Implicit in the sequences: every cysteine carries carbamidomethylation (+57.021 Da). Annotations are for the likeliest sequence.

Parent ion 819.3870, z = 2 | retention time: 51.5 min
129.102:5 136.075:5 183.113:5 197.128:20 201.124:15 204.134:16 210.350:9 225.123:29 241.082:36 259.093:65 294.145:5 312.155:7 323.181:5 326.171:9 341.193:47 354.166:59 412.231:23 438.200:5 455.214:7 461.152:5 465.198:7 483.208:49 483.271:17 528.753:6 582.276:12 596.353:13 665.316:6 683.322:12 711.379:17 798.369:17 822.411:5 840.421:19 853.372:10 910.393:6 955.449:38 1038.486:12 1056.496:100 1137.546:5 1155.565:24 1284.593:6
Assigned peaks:
  204.134 y2 +GK
  341.193 y3 +H
  412.231 y4 +A
  483.271 y5 +A
  596.353 y6 +I
  711.379 y7 +D
  840.421 y8 +E
  955.449 y9 +D
  1056.496 y10 +T
  528.753 y10++
  1155.565 y11 +V
  225.123 b2 +(pyro)-QL
  354.166 b3 +E
  483.208 b4 +E
  582.276 b5 +V
  683.322 b6 +T
  129.102 y1-H2O
  323.181 y3-H2O
  822.411 y8-H2O
  1038.486 y10-H2O
  1137.546 y11-H2O
  465.198 b4-H2O
  665.316 b6-H2O
  197.128 a2
  326.171 a3
  455.214 a4
  183.113 internal VT-H2O
  201.124 internal VT
  241.082 internal EE-H2O
  259.093 internal EE
  461.152 internal TDED
Candidate peptides:
1) (pyro)-QLEEVTDEDIAAHGK: 99%
Formula: C69H108N18O28
Calculated monoisotopic mass: 1636.7580 Da
Mass error: +0.9 ppm
Explained intensity: 91%
Bonds covered: 12 of 14
From protein: Versican core protein (VCAN, P13611)
Observed mass: 1636.759 Da
Stretches of unproven order: Q1-L2, G14-K15

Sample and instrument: Sample from Homo sapiens. Human aortic valve leaflets from heart transplant donors (controls) and from patients with calcific aortic valve disease, the latter split into noncalcified and calcified regions, were profiled by extracellular matrix proteomics to study hyalectan remodelling. This dataset holds the guanidine hydrochloride (core matrisome) extracts. Experimental condition: material: aortic valve leaflet; extract: 4 M guanidine hydrochloride extract (core matrisome), deglycosylated. Digest: trypsin. These are HCD spectra acquired on Q Exactive HF.